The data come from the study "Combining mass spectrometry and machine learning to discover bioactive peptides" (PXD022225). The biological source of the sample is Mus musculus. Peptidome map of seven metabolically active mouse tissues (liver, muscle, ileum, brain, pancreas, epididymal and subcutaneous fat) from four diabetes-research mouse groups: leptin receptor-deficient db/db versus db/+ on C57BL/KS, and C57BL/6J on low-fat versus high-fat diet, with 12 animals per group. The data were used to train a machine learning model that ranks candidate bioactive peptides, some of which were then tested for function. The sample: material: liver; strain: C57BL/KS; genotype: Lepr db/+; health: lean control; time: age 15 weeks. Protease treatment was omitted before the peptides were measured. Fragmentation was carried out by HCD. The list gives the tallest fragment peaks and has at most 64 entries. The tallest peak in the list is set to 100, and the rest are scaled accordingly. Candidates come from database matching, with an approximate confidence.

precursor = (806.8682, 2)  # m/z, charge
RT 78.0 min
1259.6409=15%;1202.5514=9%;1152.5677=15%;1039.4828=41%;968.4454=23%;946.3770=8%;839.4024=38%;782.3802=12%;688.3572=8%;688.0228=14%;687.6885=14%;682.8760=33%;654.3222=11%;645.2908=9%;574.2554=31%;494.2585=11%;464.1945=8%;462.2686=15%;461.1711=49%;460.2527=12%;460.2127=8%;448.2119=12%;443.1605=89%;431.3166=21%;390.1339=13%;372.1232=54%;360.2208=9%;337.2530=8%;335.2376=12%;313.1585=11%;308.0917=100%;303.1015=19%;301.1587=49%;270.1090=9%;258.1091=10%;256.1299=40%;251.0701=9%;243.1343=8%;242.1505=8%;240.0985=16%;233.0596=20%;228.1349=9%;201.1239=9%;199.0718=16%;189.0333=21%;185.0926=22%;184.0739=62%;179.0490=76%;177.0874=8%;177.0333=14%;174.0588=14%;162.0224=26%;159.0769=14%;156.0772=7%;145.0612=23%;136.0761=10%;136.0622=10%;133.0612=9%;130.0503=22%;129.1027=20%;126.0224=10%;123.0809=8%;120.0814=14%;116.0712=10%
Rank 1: (+42.01)-MESAIAEGGASRFSAS
Confidence: near certain
Chemical formula: C66H105N19O26S
Share of listed intensity explained: 37%
Bonds covered: 11 of 15
Species: Mus musculus
Precursor neutral mass: 1611.722 Da
Residues the ladder does not order: G9-A10, S11-R12, F13-S14, A15-S16
Fragment matches:
b4-18: 443.1605
b3-18: 372.1232
b4: 461.1711
y11: 1039.4828
y9: 839.4024
b5: 574.2554
y10: 968.4454
b2: 303.1015
int. AEG-18: 240.0985
y12: 1152.5677
b1: 174.0588
y2-18: 159.0769
imm. F: 120.0814
b3: 390.1339
y8: 782.3802
y6: 654.3222
int. AEG: 258.1091
b12: 1202.5514
b6: 645.2908
y2: 177.0874